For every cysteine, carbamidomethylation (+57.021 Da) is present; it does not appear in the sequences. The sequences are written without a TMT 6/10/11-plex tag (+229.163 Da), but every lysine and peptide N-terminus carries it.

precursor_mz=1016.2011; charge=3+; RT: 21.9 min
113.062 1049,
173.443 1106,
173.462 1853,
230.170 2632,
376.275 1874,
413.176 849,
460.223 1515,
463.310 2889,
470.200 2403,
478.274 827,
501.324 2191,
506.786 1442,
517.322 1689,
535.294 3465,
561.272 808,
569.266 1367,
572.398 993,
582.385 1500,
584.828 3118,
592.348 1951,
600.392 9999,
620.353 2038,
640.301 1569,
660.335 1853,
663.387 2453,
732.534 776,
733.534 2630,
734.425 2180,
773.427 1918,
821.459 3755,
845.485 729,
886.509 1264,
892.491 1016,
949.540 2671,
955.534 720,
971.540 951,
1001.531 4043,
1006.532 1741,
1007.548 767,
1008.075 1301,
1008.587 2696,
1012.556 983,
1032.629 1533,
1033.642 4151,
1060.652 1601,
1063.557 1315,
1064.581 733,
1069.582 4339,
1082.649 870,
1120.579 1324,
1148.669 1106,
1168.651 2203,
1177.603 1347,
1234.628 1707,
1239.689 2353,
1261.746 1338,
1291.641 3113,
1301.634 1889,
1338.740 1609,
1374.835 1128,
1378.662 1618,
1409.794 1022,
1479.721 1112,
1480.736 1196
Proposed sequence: LASVPSGGGGGVAVASATSGGGGGGGASAAESK
Probability correct: 99%
Other possibilities: none
Modified residues: only the fixed ones
Mass error: +2.7 ppm
Cleavages seen: 23 of 32
From protein: Large ribosomal subunit protein P2y (RPP2B, Q9SLF7)
Residues: 62-94
Neutral mass: 3045.581 Da
Ions assigned:
b4 600.392
b11 1069.582
y6 821.459
y14 1291.641
y2 463.310
intact tag 230.170
y4 663.387
b13 1239.689
b12 1168.651
b3 501.324
y5 734.425
y3 592.348
y1 376.275
y9 1006.532
y13 1234.628
y15 1378.662
b4-H2O 582.385
y12 1177.603
y11 1120.579
y10 1063.557
y16 M+1 1480.736
y16 1479.721
b15 1409.794
y7 892.491
a4 572.398
b10 1012.556
PSGGGG internal 413.176
b9 955.534

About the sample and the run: The origin of the sample is Arabidopsis thaliana. Liquid nitrogen grinding, urea lysis, TCA precipitation, trypsin digestion, TMT 6-plex labelling, high pH RP-HPLC into 18 fractions, nanoLC-MS/MS on Q Exactive with EASY-nLC 1000. Conditions of this sample: material: seedling. Digest: trypsin. The mass spectrometer used was Q Exactive, with HCD as the fragmentation method.